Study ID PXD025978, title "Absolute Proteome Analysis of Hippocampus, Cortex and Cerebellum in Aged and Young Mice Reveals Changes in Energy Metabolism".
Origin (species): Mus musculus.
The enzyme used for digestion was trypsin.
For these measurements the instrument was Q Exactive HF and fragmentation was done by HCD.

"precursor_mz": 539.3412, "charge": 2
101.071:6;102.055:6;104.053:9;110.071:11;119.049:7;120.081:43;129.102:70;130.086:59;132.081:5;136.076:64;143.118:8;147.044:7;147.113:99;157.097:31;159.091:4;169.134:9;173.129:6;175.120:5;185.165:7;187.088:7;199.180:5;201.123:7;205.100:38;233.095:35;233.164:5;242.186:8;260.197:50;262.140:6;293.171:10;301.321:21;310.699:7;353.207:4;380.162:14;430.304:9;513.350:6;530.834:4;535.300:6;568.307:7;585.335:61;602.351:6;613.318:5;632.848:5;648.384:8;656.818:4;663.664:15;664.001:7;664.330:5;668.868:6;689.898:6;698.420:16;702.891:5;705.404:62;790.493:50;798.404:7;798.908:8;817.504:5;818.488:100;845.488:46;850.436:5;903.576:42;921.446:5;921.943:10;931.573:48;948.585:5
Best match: (-17.03)-QPLRGIGILK
Confidence: 0.98
Alternatives: none
Mods: cyclisation to pyroglutamate on the N-terminus; Formula: C50H88N14O12; Calculated monoisotopic mass: 1076.6706 Da; Precursor error: -2.6 ppm; Intensity explained: 50%; Bond coverage: 5 of 9; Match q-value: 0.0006
Marked peaks: b8 818.488; y1 147.113; y1-H2O 129.102; b7 705.404; y1-NH3 130.086; y2 260.197; a8 790.493; b9 931.573; a9 903.576; y4 430.304; b6 648.384; y2-H2O 242.186; b5 535.300; immonium Q 101.071; b7(2+) 353.207; p-NH3(2+) 530.834